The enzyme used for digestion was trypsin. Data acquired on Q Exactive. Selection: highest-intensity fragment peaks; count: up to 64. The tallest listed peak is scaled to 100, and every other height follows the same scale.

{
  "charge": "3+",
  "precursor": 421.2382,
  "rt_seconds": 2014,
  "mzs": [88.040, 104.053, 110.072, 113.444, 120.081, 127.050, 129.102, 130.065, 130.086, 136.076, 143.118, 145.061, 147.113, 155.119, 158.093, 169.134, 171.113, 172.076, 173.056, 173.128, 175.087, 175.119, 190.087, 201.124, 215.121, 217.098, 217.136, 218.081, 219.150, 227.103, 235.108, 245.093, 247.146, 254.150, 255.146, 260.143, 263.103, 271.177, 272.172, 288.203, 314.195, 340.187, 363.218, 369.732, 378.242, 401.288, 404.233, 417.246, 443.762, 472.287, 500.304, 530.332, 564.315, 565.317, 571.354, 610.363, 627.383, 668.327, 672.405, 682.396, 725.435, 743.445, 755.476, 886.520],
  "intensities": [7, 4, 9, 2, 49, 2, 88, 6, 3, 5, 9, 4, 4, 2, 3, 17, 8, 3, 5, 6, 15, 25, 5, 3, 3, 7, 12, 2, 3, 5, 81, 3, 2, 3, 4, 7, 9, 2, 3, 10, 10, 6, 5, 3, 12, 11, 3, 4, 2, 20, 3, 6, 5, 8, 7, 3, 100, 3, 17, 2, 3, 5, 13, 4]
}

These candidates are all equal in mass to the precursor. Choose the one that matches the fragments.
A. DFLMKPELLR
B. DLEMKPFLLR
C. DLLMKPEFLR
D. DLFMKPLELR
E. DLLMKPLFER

(A)
For the b and y ions, the match counts are 12 for A, 3 for B, 3 for C, 10 for D and 2 for E.

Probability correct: 99%
Labelled peaks: {"88.040": "a1", "104.053": "imm M", "120.081": "imm F", "158.093": "y1-NH3", "175.119": "y1", "227.103": "internal PE", "235.108": "a2", "245.093": "b2-H2O", "260.143": "internal MK", "263.103": "b2", "271.177": "y2-NH3", "288.203": "y2", "314.195": "y5++", "340.187": "internal PEL", "369.732": "y6-NH3++", "378.242": "y6++", "401.288": "y3", "443.762": "y7++", "500.304": "y8++", "530.332": "y4", "627.383": "y5", "755.476": "y6", "886.520": "y7"}